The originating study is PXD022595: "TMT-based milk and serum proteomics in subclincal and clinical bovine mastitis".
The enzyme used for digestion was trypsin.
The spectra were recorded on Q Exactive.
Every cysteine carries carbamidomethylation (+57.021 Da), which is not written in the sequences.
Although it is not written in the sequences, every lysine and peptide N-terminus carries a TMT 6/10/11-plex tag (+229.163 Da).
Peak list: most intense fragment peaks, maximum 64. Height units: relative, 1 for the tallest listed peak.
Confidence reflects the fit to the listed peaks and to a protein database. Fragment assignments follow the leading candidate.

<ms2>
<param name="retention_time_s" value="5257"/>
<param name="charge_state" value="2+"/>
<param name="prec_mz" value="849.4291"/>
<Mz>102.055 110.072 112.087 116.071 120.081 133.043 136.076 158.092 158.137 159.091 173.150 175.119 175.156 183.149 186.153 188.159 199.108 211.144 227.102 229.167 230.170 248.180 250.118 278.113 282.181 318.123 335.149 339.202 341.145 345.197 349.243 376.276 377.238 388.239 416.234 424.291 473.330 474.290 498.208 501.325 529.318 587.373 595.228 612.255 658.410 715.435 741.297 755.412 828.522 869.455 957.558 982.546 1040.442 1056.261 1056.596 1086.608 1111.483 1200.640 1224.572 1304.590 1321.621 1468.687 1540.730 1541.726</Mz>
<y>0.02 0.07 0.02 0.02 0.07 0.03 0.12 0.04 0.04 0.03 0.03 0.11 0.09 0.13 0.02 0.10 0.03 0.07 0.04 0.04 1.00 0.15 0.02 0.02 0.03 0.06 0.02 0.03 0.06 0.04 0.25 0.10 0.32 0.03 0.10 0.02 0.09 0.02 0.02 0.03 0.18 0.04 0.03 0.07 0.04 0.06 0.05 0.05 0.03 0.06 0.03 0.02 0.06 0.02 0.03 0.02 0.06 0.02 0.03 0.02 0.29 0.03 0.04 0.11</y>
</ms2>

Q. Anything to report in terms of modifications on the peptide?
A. No.

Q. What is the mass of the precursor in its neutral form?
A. From (m/z − 1.00728) × 2 we get 1696.844 Da.

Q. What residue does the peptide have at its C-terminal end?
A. Arginine (R)

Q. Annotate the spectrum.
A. 230.170 whole tag; 377.238 b1; 1321.621 y11; 349.243 a1; 136.076 immonium Y; 175.119 y1; 120.081 immonium F; 612.255 y4; 1111.483 y9; 318.123 y2-17; 715.435 b5; 1040.442 y8; 741.297 y5; 587.373 b3; 658.410 b4; 158.092 y1-17; 339.202 PLAG internal; 1224.572 y10; 828.522 b6; 282.181 PLA internal; 957.558 b7; 133.043 immonium C(cam); 595.228 y4-17; 112.087 immonium R-17; 335.149 y2; 102.055 immonium E; 1200.640 b9; 1086.608 b8; 1304.590 y11-17; 498.208 y3; 474.290 b2

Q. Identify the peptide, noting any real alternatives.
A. FPLAGLEENYCR (prob. 99%)

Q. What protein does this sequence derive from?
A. Plasminogen (PLG, P06868), residues 149 to 160.

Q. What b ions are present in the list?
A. b1, b2, b3, b4, b5, b6, b7, b8 and b9.